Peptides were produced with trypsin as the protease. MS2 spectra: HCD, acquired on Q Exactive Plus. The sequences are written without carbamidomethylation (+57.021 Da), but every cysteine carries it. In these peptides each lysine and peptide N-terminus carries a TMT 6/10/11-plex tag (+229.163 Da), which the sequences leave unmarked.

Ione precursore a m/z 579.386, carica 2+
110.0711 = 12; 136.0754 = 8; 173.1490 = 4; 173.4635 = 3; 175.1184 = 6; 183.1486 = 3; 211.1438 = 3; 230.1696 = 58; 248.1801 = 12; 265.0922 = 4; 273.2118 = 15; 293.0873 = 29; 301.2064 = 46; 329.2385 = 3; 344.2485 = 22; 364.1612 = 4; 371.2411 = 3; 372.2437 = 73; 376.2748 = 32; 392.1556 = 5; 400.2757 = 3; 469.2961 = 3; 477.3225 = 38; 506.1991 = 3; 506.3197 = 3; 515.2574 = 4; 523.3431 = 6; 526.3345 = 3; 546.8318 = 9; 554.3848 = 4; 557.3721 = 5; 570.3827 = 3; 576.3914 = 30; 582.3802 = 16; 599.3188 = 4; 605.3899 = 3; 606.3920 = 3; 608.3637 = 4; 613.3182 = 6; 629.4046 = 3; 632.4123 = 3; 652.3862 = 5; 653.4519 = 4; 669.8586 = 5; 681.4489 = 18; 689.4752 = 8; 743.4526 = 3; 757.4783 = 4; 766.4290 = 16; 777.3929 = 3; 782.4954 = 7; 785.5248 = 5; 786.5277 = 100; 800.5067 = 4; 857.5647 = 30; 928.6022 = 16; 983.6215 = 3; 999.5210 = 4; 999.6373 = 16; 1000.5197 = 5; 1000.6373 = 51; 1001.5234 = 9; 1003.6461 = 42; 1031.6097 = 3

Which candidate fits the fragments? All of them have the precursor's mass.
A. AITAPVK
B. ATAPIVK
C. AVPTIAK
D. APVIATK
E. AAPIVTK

E fits best. b and y ions matched: 4 for A, 4 for B, 5 for C, 6 for D and 12 for E.

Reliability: 99%
Peak annotations: 376.2748 -> y(1), 477.3225 -> y(2), 576.3914 -> y(3), 689.4752 -> y(4), 786.5277 -> y(5), 857.5647 -> y(6), 301.2064 -> b(1), 372.2437 -> b(2), 469.2961 -> b(3), 582.3802 -> b(4), 681.4489 -> b(5), 782.4954 -> b(6), 273.2118 -> a(1), 344.2485 -> a(2), 554.3848 -> a(4), 653.4519 -> a(5), 570.3827 -> parent-H2O^2, 183.1486 -> int(PI-CO), 211.1438 -> int(PI), 230.1696 -> tag ion